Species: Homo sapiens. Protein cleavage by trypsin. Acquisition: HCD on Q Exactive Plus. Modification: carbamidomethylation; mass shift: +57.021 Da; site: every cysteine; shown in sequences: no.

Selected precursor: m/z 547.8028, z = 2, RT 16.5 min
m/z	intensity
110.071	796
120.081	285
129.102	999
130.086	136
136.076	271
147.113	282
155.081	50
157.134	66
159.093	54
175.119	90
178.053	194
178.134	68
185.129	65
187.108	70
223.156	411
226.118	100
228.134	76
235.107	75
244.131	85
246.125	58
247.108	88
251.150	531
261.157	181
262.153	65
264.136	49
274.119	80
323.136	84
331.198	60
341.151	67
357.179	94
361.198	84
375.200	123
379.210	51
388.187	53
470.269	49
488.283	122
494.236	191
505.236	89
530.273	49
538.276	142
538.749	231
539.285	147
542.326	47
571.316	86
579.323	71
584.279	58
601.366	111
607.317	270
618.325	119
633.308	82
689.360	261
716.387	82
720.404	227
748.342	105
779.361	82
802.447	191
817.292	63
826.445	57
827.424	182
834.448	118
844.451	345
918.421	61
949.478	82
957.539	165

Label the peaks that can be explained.
Imm-H = 110.071; y1-H2O = 129.102; y1-NH3 = 130.086; y1 = 147.113; y2-NH3 = 244.131; y2 = 261.157; b3-H2O = 361.198; y3 = 375.200; b3 = 379.210; y4-H2O = 470.269; y4 = 488.283; b4 = 494.236; p-NH3(2+) = 539.285; a5 = 579.323; y5 = 601.366; b5 = 607.317; y6 = 716.387; b6 = 720.404; b7 = 834.448

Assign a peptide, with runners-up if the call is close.
QHLDLLNNK [very high, 98%]